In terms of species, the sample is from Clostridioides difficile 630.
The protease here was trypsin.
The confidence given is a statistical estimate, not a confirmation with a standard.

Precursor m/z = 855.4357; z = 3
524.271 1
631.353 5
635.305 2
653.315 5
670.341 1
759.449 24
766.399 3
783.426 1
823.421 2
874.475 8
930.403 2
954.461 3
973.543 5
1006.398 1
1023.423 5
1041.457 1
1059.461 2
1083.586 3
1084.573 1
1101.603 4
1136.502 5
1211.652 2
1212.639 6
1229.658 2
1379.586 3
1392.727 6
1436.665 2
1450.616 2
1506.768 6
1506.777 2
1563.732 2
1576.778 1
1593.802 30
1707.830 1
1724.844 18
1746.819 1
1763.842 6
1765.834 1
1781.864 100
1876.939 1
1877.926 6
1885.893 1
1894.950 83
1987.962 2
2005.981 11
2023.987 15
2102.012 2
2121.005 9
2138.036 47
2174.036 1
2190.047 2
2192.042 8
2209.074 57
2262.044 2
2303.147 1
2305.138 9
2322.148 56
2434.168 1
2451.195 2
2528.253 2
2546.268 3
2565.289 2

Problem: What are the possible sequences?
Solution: LEIANELGMSNYQQVDKGNLTAR, very high

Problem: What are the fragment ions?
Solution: b5-NH3 at 524.271, y6 at 631.353, b6-NH3 at 653.315, b6 at 670.341, y7 at 759.449, b7-NH3 at 766.399, b7 at 783.426, b8-NH3 at 823.421, y8 at 874.475, b9-NH3 at 954.461, y9 at 973.543, y10-H2O at 1083.586, y10-NH3 at 1084.573, y10 at 1101.603, y11-H2O at 1211.652, y11-NH3 at 1212.639, y11 at 1229.658, y12 at 1392.727, y13 at 1506.768, y14-NH3 at 1576.778, y14 at 1593.802, y15-NH3 at 1707.830, y15 at 1724.844, y16-H2O at 1763.842, y16 at 1781.864, y17-H2O at 1876.939, y17-NH3 at 1877.926, y17 at 1894.950, y18-H2O at 2005.981, y18 at 2023.987, y19-NH3 at 2121.005, y19 at 2138.036, y20-NH3 at 2192.042, y20 at 2209.074, y21-NH3 at 2305.138, y21 at 2322.148, y22-NH3 at 2434.168, y22 at 2451.195

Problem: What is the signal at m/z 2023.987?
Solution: You are looking at y18 at m/z 2023.987, which corresponds to the last 18 residues (ELGMSNYQQVDKGNLTAR), charge 1+.